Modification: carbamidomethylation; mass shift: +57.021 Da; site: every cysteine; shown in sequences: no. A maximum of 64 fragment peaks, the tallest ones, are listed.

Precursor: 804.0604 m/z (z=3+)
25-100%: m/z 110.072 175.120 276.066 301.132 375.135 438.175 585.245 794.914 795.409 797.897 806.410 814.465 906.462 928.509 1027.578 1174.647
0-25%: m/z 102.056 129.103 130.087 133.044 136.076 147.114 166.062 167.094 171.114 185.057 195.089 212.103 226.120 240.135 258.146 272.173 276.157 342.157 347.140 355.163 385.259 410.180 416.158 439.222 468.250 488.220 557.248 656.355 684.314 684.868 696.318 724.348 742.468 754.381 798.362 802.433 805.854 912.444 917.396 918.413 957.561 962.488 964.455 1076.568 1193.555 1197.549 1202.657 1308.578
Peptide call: CDVIVHSASPMHGLPQEIYEK
Match confidence: 99%
Calculated mass: 2409.1457 Da
Matched intensity: 33%
Backbone bonds with an ion: 12 of 20
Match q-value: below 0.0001
Precursor neutral mass: 2409.159 Da
Stretches of unproven order: C1-D2, S7-M11, P15-I18
Annotated peaks: 102.056 (imm. E) | 110.072 (imm. H) | 129.103 (y_1-H2O+) | 130.087 (y_1-NH3+) | 133.044 (a_1+) | 136.076 (imm. Y) | 147.114 (y_1+) | 258.146 (y_2-H2O+) | 276.066 (b_2+) | 276.157 (y_2+) | 347.140 (a_3+) | 355.163 (int(PQE)) | 375.135 (b_3+) | 439.222 (y_3+) | 468.250 (int(LPQE)) | 488.220 (b_4+) | 696.318 (b_13++) | 724.348 (b_6+) | 906.462 (y_7+) | 912.444 (y_16++) | 1076.568 (y_9+) | 1197.549 (b_11+)

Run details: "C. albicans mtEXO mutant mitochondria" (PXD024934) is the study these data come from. Source species: Candida albicans. Sample details: material: isolated mitochondria; extract: FASP trypsin digest. The proteins were cleaved with trypsin. Setup: LTQ Orbitrap Elite, HCD.